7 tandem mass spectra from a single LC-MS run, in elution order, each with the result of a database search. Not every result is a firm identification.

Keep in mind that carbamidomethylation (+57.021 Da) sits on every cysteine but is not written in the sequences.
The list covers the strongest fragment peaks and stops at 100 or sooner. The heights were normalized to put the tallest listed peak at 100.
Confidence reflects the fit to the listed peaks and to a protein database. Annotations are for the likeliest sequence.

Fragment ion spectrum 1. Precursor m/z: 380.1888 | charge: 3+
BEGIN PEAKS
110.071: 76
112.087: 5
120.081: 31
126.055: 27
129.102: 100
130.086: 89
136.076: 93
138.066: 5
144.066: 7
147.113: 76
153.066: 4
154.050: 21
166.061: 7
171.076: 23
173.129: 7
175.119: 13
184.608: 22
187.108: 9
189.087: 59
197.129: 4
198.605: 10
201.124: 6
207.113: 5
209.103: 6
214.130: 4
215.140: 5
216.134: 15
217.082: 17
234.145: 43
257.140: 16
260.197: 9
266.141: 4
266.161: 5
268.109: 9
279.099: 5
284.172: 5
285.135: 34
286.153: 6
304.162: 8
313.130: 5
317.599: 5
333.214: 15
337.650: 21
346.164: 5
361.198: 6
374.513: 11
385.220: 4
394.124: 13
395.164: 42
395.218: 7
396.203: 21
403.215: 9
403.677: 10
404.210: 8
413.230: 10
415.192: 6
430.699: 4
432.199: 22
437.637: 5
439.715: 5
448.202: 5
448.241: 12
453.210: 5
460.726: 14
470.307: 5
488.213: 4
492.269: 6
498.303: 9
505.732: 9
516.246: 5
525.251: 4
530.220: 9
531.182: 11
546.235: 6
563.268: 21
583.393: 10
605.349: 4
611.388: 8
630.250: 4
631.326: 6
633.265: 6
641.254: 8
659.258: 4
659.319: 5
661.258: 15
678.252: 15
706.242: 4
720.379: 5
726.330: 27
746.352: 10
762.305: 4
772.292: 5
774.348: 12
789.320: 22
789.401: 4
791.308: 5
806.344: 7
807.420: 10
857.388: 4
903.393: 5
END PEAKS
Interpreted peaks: 147.113 y1, 234.145 y2, 333.214 y3, 448.241 y4, 563.268 y5, 726.330 y6, 432.199 y7++, 505.732 y8++, 413.230 b3, 346.164 b5++, 806.344 b6, 403.677 b6++, 453.210 b7++, 129.102 y1-H2O, 130.086 y1-NH3, 216.134 y2-H2O, 395.218 b3-H2O, 396.203 b3-NH3, 198.605 b3-NH3++, 337.650 b5-NH3++, 789.320 b6-NH3, 395.164 b6-NH3++, 488.213 b8-NH3++, 374.513 parent-NH3+++, 187.108 internal-VS, 257.140 internal-FH-CO, 279.099 internal-YD, 285.135 internal-FH, 394.124 internal-YDD, 531.182 internal-HYDD, 110.071 immonium H, 120.081 immonium F, 136.076 immonium Y
Possible identities: {"KFHYDDVSK": "confident, 99%"}
Elemental formula: C52H75N13O16
Monoisotopic mass: 1137.5455 Da
Error: -0.8 ppm
Bonds covered: 8 of 8
Order not shown by the fragments: none

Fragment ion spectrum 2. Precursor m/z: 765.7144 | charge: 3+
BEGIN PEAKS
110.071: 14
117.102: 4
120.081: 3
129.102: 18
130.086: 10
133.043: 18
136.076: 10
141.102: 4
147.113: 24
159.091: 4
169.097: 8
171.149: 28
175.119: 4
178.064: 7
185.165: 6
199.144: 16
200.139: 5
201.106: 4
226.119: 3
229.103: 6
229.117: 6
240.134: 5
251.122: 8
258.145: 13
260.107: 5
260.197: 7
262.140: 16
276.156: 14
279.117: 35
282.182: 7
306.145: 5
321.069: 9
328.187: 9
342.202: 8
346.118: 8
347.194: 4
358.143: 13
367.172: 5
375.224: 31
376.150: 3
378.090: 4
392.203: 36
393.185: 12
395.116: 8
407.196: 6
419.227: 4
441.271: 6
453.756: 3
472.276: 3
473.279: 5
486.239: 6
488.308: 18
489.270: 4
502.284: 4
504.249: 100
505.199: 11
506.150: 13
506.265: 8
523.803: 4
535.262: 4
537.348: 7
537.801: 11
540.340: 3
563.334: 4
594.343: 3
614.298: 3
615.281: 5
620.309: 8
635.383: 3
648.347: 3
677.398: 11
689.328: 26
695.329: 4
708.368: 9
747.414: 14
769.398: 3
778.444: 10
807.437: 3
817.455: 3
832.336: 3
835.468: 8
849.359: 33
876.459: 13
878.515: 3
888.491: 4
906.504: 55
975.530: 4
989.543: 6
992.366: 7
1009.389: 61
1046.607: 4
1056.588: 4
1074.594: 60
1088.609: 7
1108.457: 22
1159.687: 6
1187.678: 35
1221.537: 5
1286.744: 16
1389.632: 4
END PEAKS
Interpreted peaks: 147.113 y1, 276.156 y2, 407.196 y3, 504.249 y4, 689.328 y6, 849.359 y7, 1009.389 y8, 505.199 y8++, 1108.457 y9, 1221.537 y10, 1389.632 y12, 199.144 b2, 328.187 b3, 441.271 b4, 540.340 b5, 677.398 b6, 778.444 b7, 835.468 b8, 906.504 b9, 453.756 b9++, 502.284 b10++, 1074.594 b11, 537.801 b11++, 1187.678 b12, 594.343 b12++, 1286.744 b13, 129.102 y1-H2O, 130.086 y1-NH3, 258.145 y2-H2O, 486.239 y4-H2O, 614.298 y5-H2O, 615.281 y5-NH3, 832.336 y7-NH3, 992.366 y8-NH3, 817.455 b8-H2O, 888.491 b9-H2O, 1056.588 b11-H2O, 171.149 a2, 878.515 a9, 1159.687 a12, 141.102 internal-AP-CO, 169.097 internal-AP, 201.106 internal-PM-CO, 226.119 internal-QP, 229.103 internal-PM, 229.117 internal-VE, 240.134 internal-APA, 260.107 internal-VC, 282.182 internal-PAL, 321.069 internal-CC, 342.202 internal-VEI, 346.118 internal-CGQ, 358.143 internal-PME, 367.172 internal-HTGA, 378.090 internal-CCG, 506.150 internal-CCGQ, 110.071 immonium H, 133.043 immonium C(cam)
Possible identities: {"VVEIVHTGAPALVCCGQPMEK": "confident, 99%"}
Elemental formula: C98H163N27O30S3
Monoisotopic mass: 2294.1221 Da
Error: -0.3 ppm
Bonds covered: 18 of 20
Order not shown by the fragments: G16-Q17

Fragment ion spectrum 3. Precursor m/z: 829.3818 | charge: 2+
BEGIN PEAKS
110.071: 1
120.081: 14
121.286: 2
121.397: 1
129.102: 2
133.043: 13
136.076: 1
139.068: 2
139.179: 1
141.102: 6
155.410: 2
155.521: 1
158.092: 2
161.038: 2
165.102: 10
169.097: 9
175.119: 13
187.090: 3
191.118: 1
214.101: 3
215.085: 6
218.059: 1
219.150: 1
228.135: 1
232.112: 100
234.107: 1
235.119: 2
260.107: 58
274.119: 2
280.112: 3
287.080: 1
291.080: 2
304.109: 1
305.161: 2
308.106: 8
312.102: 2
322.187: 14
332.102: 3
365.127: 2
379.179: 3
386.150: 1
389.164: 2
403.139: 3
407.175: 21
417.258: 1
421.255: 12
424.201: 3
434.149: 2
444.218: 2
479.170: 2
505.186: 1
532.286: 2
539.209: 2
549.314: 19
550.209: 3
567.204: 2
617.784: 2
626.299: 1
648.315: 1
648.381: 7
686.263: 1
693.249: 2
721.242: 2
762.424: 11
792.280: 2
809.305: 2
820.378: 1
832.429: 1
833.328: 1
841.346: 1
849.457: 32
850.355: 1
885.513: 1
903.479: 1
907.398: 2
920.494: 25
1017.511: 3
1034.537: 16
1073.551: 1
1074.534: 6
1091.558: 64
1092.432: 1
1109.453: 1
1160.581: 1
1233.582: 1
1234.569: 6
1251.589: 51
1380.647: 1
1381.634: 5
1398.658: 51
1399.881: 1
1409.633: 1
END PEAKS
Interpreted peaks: 175.119 y1, 322.187 y2, 421.255 y3, 549.314 y4, 648.381 y5, 762.424 y6, 849.457 y7, 920.494 y8, 1034.537 y9, 1091.558 y10, 1251.589 y11, 626.299 y11++, 1398.658 y12, 260.107 b2, 407.175 b3, 567.204 b4, 809.305 b7, 1109.453 b10, 158.092 y1-NH3, 305.161 y2-NH3, 532.286 y4-NH3, 832.429 y7-NH3, 1017.511 y9-NH3, 1073.551 y10-H2O, 1074.534 y10-NH3, 1233.582 y11-H2O, 1234.569 y11-NH3, 617.784 y11-NH3++, 1380.647 y12-H2O, 1381.634 y12-NH3, 389.164 b3-H2O, 721.242 b6-NH3, 792.280 b7-NH3, 1092.432 b10-NH3, 133.043 a1, 232.112 a2, 379.179 a3, 539.209 a4, 820.378 parent-H2O++, 218.059 internal-CG, 228.135 internal-VQ, 280.112 internal-FC-CO, 308.106 internal-FC, 332.102 internal-CGN, 365.127 internal-FCG, 403.139 internal-CGNA, 479.170 internal-FCGN, 120.081 immonium F
Possible identities: {"CVFCGNASNVQVFR": "confident, 99%"}
Elemental formula: C70H108N22O21S2
Monoisotopic mass: 1656.7501 Da
Error: -0.6 ppm
Bonds covered: 12 of 13
Order not shown by the fragments: C1-V2

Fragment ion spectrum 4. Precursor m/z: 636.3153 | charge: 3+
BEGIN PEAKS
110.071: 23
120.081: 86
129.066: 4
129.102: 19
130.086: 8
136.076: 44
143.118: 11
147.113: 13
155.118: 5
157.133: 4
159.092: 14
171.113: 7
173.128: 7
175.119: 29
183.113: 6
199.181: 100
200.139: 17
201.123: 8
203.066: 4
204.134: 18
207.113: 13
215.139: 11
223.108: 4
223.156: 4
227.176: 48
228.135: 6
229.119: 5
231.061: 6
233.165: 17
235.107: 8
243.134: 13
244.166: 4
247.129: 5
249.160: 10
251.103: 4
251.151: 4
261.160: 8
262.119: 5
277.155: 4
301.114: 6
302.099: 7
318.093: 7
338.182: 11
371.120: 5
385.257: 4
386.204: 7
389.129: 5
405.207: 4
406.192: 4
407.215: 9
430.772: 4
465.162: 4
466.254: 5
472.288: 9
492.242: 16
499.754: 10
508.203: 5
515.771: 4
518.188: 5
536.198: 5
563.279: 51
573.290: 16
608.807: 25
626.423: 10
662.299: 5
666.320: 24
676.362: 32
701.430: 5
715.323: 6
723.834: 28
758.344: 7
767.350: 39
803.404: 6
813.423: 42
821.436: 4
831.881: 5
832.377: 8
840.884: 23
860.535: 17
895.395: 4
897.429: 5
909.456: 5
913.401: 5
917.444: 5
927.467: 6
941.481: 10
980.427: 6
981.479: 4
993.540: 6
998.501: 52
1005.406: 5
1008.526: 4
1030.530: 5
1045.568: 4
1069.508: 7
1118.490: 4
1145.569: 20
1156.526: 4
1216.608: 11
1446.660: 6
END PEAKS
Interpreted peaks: 175.119 y1, 405.207 y3, 492.242 y4, 563.279 y5, 676.362 y6, 813.423 y7, 407.215 y7++, 941.481 y8, 998.501 y9, 499.754 y9++, 1145.569 y10, 573.290 y10++, 1216.608 y11, 608.807 y11++, 666.320 y12++, 1446.660 y13, 723.834 y13++, 767.350 y14++, 840.884 y15++, 897.429 y16++, 227.176 b2, 981.479 y9-NH3, 715.323 y13-NH3++, 758.344 y14-H2O++, 831.881 y15-H2O++, 832.377 y15-NH3++, 199.181 a2, 203.066 internal-SN[+0.9840], 207.113 internal-FS-CO, 223.156 internal-HI-CO, 231.061 internal-N[+0.9840]D, 233.165 internal-LF-CO, 235.107 internal-FS, 251.151 internal-HI, 261.160 internal-LF, 302.099 internal-N[+0.9840]DA, 318.093 internal-SN[+0.9840]D, 389.129 internal-SN[+0.9840]DA, 465.162 internal-FSN[+0.9840]D, 110.071 immonium H, 120.081 immonium F
Possible identities: {"ILFSN[+0.9840]DAFGQHIASTER": "confident, 99%"}
Elemental formula: C84H127N23O28
Monoisotopic mass: 1905.9221 Da
Error: +1.0 ppm
Bonds covered: 15 of 16
Order not shown by the fragments: T15-E16

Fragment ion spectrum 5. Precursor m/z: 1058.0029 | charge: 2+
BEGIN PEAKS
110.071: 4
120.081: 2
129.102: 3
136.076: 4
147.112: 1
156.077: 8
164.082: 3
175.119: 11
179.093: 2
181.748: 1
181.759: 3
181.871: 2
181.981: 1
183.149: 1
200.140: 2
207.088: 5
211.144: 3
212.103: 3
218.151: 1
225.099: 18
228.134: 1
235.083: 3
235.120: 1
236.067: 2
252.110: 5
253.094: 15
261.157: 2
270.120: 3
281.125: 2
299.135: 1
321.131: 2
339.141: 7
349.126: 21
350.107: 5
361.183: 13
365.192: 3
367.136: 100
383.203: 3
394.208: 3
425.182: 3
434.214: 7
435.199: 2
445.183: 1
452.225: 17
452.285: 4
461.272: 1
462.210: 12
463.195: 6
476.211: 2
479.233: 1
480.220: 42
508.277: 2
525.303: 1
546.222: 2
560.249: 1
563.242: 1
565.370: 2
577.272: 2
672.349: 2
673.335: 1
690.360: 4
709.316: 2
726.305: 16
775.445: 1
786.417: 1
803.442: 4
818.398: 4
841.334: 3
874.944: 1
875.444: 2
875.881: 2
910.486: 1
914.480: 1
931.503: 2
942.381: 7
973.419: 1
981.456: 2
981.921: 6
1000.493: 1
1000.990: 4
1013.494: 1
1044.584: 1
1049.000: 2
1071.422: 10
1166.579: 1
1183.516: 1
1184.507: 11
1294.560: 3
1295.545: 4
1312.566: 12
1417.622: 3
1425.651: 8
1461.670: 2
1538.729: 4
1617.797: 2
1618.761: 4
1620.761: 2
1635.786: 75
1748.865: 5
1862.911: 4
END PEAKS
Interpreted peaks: 175.119 y1, 361.183 y3, 476.211 y4, 563.242 y5, 726.305 y6, 841.334 y7, 942.381 y8, 1071.422 y9, 1184.507 y10, 1312.566 y11, 1425.651 y12, 1538.729 y13, 1635.786 y14, 818.398 y14++, 1748.865 y15, 874.944 y15++, 1862.911 y16, 1000.493 y17++, 253.094 b2, 367.136 b3, 480.220 b4, 577.272 b5, 690.360 b6, 803.442 b7, 931.503 b8, 1044.584 b9, 1294.560 y11-H2O, 1295.545 y11-NH3, 1618.761 y14-NH3, 235.083 b2-H2O, 236.067 b2-NH3, 349.126 b3-H2O, 350.107 b3-NH3, 462.210 b4-H2O, 463.195 b4-NH3, 560.249 b5-NH3, 672.349 b6-H2O, 673.335 b6-NH3, 786.417 b7-NH3, 914.480 b8-NH3, 225.099 a2, 339.141 a3, 452.225 a4, 775.445 a7, 1049.000 parent-H2O++, 183.149 internal-IP-CO, 200.140 internal-NI-CO, 211.144 internal-IP, 228.134 internal-NI, 252.110 internal-HN, 365.192 internal-HNI, 452.285 internal-PLLQ, 565.370 internal-PLLQI, 110.071 immonium H, 136.076 immonium Y, 875.444 y15++ 13C
Possible identities: {"N[+0.9840]HNIPLLQIETDYSDADR": "fairly confident, 85%", "something unlisted": "doubtful, 15%"}
Elemental formula: C90H139N25O34
Monoisotopic mass: 2113.9916 Da
Error: -0.2 ppm
Bonds covered: 16 of 17
Order not shown by the fragments: A16-D17

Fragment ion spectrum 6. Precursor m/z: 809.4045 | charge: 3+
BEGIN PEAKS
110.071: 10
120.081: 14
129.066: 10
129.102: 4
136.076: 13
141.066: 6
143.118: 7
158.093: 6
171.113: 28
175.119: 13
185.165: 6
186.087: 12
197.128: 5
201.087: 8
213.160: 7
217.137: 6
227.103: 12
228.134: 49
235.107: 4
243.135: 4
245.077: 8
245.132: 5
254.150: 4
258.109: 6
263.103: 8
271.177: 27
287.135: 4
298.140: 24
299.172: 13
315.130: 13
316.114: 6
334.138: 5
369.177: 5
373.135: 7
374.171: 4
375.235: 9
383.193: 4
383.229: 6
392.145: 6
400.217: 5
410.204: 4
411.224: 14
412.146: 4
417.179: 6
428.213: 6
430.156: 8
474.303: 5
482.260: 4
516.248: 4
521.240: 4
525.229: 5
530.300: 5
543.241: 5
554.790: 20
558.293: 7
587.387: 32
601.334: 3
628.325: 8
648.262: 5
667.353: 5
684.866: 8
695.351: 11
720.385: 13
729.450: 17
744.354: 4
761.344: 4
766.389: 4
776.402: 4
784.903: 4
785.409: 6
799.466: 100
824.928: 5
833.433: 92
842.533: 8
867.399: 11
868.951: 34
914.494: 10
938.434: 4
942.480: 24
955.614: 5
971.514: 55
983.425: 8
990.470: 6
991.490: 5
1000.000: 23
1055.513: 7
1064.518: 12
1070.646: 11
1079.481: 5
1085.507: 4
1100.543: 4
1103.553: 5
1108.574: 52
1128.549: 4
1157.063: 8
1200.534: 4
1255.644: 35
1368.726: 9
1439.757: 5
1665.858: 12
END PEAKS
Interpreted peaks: no ion series assigned
Possible identities: unidentified

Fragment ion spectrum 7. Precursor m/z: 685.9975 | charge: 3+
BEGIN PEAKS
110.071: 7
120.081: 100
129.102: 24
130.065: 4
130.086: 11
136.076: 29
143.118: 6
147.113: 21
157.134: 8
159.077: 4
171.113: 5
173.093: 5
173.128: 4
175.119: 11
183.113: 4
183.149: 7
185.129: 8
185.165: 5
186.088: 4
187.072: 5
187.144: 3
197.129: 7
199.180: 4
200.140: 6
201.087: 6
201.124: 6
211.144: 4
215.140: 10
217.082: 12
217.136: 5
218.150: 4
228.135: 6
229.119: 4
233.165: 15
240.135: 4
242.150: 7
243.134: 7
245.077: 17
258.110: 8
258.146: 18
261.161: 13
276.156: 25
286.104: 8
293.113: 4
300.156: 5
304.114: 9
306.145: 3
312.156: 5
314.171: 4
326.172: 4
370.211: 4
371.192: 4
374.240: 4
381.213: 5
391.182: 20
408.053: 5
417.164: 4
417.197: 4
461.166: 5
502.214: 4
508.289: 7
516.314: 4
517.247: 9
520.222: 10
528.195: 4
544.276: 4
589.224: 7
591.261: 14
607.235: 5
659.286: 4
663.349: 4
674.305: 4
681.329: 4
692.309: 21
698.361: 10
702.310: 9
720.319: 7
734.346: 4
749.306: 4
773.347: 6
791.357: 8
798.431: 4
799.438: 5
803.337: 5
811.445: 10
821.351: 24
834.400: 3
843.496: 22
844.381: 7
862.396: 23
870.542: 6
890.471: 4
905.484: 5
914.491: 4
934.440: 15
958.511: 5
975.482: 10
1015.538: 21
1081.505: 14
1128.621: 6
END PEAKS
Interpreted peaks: 147.113 y1, 276.156 y2, 391.182 y3, 520.222 y4, 591.261 y5, 692.309 y6, 821.351 y7, 934.440 y8, 1081.505 y9, 187.072 b2, 607.235 b5, 720.319 b6, 791.357 b7, 862.396 b8, 975.482 b9, 129.102 y1-H2O, 130.086 y1-NH3, 258.146 y2-H2O, 502.214 y4-H2O, 674.305 y6-H2O, 803.337 y7-H2O, 461.166 b4-H2O, 589.224 b5-H2O, 702.310 b6-H2O, 773.347 b7-H2O, 844.381 b8-H2O, 159.077 a2, 834.400 a8, 157.134 internal-IA-CO, 173.093 internal-TA, 185.129 internal-IA, 201.087 internal-AE, 215.140 internal-LE-CO, 217.082 internal-EN[+0.9840]-CO, 233.165 internal-IF-CO, 242.150 internal-QI, 243.134 internal-LE, 245.077 internal-EN[+0.9840], 258.110 internal-EQ, 261.161 internal-IF, 293.113 internal-YE, 371.192 internal-EQI, 417.164 internal-TAEN[+0.9840], 120.081 immonium F, 136.076 immonium Y
Possible identities: {"EGYEQIAAIFLETAEN[+0.9840]EK": "confident, 99%"}
Elemental formula: C91H138N20O34
Monoisotopic mass: 2054.9684 Da
Error: +1.1 ppm
Bonds covered: 14 of 17
Order not shown by the fragments: E1-G2, Y3-Q5

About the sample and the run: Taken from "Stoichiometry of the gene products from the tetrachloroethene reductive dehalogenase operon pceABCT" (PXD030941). This sample is of Dehalobacter restrictus origin. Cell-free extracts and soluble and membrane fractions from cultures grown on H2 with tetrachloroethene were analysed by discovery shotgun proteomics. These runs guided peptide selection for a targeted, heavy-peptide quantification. Sonication lysis, ultracentrifugation into soluble and membrane fractions, RapiGest, reduction/alkylation, Trypsin/LysC digestion, C18 stage tip; nanoLC C18 150 min gradient on Orbitrap Exploris 480, DDA top10 HCD. Peptides were generated by digestion with trypsin. Run on Orbitrap Exploris 480, fragmented with HCD.